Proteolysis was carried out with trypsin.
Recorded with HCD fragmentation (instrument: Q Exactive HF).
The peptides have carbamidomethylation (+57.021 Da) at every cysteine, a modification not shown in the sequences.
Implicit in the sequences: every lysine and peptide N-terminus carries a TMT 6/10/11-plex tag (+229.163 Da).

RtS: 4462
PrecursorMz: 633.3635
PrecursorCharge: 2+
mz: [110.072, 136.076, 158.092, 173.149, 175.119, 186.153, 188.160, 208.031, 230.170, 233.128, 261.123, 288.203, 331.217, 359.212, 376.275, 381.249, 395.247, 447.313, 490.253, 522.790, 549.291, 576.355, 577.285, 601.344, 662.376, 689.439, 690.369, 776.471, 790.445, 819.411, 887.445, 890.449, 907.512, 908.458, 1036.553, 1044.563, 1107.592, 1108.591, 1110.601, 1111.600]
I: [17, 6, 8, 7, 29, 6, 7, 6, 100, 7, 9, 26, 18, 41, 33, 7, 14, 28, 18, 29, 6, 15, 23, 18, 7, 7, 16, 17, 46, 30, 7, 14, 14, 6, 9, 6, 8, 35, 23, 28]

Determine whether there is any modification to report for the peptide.
None.

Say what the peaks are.
376.275 y1 +K | 447.313 y2 +A | 576.355 y3 +E | 689.439 y4 +L | 776.471 y5 +S | 907.512 y6 +M | 359.212 b1 +E | 490.253 b2 +M | 577.285 b3 +S | 690.369 b4 +L | 819.411 b5 +E | 890.449 b6 +A | 331.217 a1 | 549.291 a3 | 662.376 a4 | 230.170 tag ion

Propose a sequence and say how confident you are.
EMSLEAK, 99%

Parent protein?
Zinc finger protein 512 (Znf512, Q69Z99), residues 329 to 335 (not unique: other genes encoding it, 1).